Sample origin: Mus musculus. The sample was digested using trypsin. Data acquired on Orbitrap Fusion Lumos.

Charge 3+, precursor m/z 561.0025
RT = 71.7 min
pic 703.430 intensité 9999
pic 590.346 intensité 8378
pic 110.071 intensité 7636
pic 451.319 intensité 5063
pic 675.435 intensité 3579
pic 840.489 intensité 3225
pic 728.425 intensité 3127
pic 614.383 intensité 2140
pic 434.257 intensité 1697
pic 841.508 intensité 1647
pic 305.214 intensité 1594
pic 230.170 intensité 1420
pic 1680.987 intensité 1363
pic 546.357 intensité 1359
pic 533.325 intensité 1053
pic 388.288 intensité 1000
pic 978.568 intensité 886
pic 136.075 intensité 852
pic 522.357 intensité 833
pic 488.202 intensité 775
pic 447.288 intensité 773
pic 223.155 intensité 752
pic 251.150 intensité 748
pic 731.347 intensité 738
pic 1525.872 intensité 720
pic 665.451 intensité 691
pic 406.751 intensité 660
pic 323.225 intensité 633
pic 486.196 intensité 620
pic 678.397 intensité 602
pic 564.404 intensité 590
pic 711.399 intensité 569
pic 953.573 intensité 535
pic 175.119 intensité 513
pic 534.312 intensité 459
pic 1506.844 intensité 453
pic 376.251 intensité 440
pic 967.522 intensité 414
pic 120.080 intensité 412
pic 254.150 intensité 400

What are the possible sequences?
1) (tmtpro)-EVGIHLNYK(tmtpro) (99%)

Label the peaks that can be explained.
703.430  b4
590.346  b3
110.071  imm. H
451.319  y1
675.435  a4
840.489  b5
728.425  y3
614.383  y2
434.257  b1
841.508  y4
305.214  whole tag
1680.987  parent
533.325  b2
978.568  y5
136.075  imm. Y
223.155  internal IH-28
251.150  internal IH
711.399  y3-17
953.573  b6
534.312  b7^2+

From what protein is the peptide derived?
Complement component receptor 1-like protein (Cr1l, Q64735), residues 443 to 451.

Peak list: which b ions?
b1, b2, b3, b4, b5, b6 and b7.

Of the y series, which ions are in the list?
y1, y2, y3, y4 and y5.

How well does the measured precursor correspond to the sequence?
Calculated m/z 561.0025 implies an error of +0.1 ppm.